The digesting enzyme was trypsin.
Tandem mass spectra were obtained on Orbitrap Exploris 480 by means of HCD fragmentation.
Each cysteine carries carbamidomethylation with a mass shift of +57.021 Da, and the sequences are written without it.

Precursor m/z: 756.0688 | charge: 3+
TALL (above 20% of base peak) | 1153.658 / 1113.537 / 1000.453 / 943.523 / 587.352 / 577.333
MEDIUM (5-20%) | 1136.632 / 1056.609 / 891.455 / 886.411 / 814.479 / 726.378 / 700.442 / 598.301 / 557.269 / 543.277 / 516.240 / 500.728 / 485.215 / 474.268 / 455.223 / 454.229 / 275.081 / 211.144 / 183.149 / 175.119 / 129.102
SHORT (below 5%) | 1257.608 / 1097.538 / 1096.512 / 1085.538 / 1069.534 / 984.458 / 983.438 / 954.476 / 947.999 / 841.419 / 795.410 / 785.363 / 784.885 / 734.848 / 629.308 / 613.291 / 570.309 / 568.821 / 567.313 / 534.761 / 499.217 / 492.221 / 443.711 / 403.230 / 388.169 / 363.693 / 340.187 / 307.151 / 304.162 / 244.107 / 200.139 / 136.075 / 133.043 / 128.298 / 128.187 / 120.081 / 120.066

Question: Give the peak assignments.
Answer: imm. C(cam) at 133.043 | y1 at 175.119 | internal PL-CO at 183.149 | internal PL at 211.144 | internal CN at 275.081 | y2 at 304.162 | b6 2+ at 307.151 | internal PIE at 340.187 | b7 2+ at 363.693 | y3 at 403.230 | b8 2+ at 443.711 | internal DQPL at 454.229 | y4 at 474.268 | internal PLCN at 485.215 | b9-NH3 2+ at 492.221 | b5-NH3 at 499.217 | b9 2+ at 500.728 | b5 at 516.240 | b10 2+ at 557.269 | internal PIENI at 567.313 | y10-NH3 2+ at 568.821 | y10 2+ at 577.333 | y5 at 587.352 | internal PLCNI at 598.301 | b6 at 613.291 | y6 at 700.442 | b7 at 726.378 | y7 at 814.479 | b8 at 886.411 | y8 at 943.523 | b9 at 1000.453 | y9 at 1056.609 | a10 at 1085.538 | b10-NH3 at 1096.512 | b10 at 1113.537 | y10-NH3 at 1136.632 | y10 at 1153.658

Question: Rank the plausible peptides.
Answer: SKGDQPLCNIPIENILAVER, firm, 99%

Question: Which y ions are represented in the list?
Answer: y1, y2, y3, y4, y5, y6, y7, y8, y9 and y10.

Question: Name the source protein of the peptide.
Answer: Ras GTPase-activating protein 3 (Rasa3, Q60790), residues 615 to 634.